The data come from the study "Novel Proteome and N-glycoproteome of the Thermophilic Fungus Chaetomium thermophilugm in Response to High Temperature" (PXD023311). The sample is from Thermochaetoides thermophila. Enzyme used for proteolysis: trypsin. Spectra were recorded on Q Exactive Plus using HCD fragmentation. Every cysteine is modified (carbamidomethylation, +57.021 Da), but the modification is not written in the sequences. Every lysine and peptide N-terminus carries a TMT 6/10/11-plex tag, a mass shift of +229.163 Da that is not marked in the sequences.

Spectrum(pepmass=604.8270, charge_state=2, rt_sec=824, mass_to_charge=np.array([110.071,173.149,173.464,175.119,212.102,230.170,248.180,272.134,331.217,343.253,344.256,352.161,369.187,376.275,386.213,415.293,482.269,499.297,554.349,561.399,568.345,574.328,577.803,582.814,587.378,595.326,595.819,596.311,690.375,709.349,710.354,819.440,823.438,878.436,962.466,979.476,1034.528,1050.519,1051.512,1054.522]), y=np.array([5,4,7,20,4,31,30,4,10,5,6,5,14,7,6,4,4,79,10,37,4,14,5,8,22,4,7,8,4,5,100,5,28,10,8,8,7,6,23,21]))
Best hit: TYTDLPNR
Match confidence: 0.98
Modifications: only the fixed ones; Molecular formula: C50[13C]4H86N13[15N]O17; Explained intensity: 57%; Protein's organism: Chaetomium thermophilum; Specificity: one end was not made by the enzyme; Order not fixed by the main ion series: Y2-T3, P6-N7
Labelled peaks:
175.12  y1
212.10  int. PN
230.17  whole tag
272.13  y2-NH3
331.22  b1
369.19  y3-NH3
386.21  y3
482.27  y4-NH3
499.30  y4
595.33  b3
595.82  precursor-H2O++
596.31  precursor-NH3++
710.35  b4
823.44  b5
878.44  y7
1034.53  b7